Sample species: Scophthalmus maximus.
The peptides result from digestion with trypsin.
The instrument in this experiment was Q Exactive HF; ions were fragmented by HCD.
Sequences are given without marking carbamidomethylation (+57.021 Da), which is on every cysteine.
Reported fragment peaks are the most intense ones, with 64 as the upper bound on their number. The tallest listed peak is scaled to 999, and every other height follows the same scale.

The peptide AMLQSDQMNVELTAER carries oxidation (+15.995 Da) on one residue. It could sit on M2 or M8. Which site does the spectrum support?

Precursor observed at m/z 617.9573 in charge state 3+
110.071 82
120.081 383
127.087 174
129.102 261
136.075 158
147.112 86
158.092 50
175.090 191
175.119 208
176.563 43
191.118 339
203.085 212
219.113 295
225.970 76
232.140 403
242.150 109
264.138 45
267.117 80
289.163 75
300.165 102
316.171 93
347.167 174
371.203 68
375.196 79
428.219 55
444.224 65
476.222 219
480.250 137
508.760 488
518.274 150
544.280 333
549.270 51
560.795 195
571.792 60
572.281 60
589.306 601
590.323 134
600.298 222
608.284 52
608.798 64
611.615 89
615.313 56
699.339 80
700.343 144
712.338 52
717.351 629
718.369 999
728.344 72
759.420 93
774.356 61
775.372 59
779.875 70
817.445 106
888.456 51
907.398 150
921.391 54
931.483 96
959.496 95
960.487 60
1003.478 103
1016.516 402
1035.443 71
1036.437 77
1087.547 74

ion(s): b2 at 203.085, b3 at 316.171 and b4 at 444.224 | fits: M8 | does not fit: M2. The modification is placed on M8, which gives AMLQSDQM[Oxidation]NVELTAER.

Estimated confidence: 99%
Labelled peaks:
y6	718.369
b2	203.085
y1	175.119
a2	175.090
y7	817.445
y8	931.483
b3	316.171
y3	375.196
b9+i	1036.437
b9	1035.443
b4	444.224
b7	774.356
b8	921.391
y1-17	158.092